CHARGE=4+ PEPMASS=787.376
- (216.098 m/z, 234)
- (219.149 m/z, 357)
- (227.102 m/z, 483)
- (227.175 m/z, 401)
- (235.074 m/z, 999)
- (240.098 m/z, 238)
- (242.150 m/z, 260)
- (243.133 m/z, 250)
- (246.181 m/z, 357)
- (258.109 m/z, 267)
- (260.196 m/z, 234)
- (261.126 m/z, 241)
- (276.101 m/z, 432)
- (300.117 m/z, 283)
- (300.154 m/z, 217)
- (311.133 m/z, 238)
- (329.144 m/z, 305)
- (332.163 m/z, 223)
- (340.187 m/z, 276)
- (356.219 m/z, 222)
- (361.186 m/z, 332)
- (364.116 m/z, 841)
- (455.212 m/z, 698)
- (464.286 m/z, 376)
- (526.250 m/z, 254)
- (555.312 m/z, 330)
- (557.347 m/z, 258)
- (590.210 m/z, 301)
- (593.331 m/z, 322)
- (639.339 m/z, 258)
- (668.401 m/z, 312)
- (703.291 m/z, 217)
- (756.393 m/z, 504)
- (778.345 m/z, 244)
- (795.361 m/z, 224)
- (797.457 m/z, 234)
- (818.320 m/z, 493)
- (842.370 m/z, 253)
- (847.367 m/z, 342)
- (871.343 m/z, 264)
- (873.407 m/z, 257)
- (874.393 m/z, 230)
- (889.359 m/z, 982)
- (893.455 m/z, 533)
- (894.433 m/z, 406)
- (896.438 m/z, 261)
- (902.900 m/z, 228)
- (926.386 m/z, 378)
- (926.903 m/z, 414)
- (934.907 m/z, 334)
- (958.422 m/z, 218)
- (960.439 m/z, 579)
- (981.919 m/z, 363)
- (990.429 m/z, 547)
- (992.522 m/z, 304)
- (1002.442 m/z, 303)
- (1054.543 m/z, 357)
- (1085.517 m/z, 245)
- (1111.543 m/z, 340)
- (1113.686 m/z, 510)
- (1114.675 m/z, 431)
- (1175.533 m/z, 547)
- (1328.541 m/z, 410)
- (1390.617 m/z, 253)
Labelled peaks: 960.439 y8+ | 990.429 y18++ | 1175.533 y10+ | 227.175 b2+ | 981.919 y18-NH3++ | 1054.543 b9+ | 847.367 y15++ | 555.312 b5+ | 668.401 b6+ | 329.144 EAQ internal | 873.407 y7+ | 1390.617 y12+ | 311.133 EAQ-H2O internal | 260.196 y2+ | 356.219 b3+
Rank 1: LLEAQLEEQLQSASTDSQSQSEEM(ox)AHLK
Certainty: high, 90%
Not ruled out: nothing close
Modifications: oxidation on M24; Formula: C129H212N36O53S; Calculated mass: 3145.4721 Da; Matched intensity: 23%; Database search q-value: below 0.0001; Species: Danio rerio; Observed mass: 3145.475 Da; Residues whose order the peaks leave open: A4-Q5, E7-Q9, Q11-A13, S14-D16, S17-Q18, S19-Q20, E22-H26, L27-K28

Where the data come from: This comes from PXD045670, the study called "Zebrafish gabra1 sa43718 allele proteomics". Taxon: Danio rerio. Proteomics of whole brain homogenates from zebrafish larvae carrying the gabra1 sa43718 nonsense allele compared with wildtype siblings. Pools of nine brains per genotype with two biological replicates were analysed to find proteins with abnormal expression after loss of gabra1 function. The sample: material: whole brain homogenate. Proteolysis: trypsin. Mass spectrometer used: Q Exactive.